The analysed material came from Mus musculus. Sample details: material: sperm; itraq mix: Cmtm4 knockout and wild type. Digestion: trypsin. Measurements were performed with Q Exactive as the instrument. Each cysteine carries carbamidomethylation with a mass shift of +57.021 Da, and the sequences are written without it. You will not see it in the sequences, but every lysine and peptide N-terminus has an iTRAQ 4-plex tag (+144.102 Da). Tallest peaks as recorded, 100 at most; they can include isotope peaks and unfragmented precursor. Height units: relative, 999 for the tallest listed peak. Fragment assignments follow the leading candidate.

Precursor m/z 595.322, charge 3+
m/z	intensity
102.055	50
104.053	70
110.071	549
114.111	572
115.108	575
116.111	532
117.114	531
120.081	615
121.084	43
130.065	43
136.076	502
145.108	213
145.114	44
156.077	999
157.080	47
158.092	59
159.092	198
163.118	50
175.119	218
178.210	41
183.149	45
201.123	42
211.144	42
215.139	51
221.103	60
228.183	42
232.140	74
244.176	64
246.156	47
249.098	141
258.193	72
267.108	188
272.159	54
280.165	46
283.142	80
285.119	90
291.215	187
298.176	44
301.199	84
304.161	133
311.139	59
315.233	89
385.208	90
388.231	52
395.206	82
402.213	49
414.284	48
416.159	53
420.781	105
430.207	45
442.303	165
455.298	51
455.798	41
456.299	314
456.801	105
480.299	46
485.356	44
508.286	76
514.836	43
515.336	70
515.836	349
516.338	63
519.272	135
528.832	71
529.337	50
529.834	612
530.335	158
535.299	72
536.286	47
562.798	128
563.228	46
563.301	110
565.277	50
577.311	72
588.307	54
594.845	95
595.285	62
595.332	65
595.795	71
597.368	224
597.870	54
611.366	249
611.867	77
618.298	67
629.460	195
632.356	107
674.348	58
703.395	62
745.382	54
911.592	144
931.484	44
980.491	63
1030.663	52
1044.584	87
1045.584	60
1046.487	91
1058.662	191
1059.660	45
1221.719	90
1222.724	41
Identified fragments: 156.077 = y1, 285.119 = y2, 416.159 = y3, 563.228 = y4, 244.176 = b1, 629.460 = b3, 315.233 = b3^2, 420.781 = b6^2, 911.592 = b7, 456.299 = b7^2, 1058.662 = b8, 529.834 = b8^2, 1221.719 = b9, 611.366 = b9^2, 267.108 = y2-H2O, 1030.663 = a8, 283.142 = internal PGGA, 311.139 = internal FY, 430.207 = internal PGGAF, 102.055 = E immonium, 104.053 = M immonium, 110.071 = H immonium, 120.081 = F immonium, 136.076 = Y immonium, 145.108 = cleaved tag, 114.111 = tag reporter, 115.108 = tag reporter, 116.111 = tag reporter, 117.114 = tag reporter, 121.084 = F immonium+i, 157.080 = y1+i, 456.801 = b7^2+i, 530.335 = b8^2+i, 611.867 = b9^2+i, 1059.660 = b8+i, 1222.724 = b9+i
Likeliest peptide: VLKPGGAFYFMEH
Confidence: 99%
PTMs: only the fixed ones
Backbone bonds with an ion: 9 of 12
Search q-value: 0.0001
Protein's organism: Mus musculus
Cleavage: one end was not made by the enzyme
Stretches of unproven order: L2-K3, P4-G6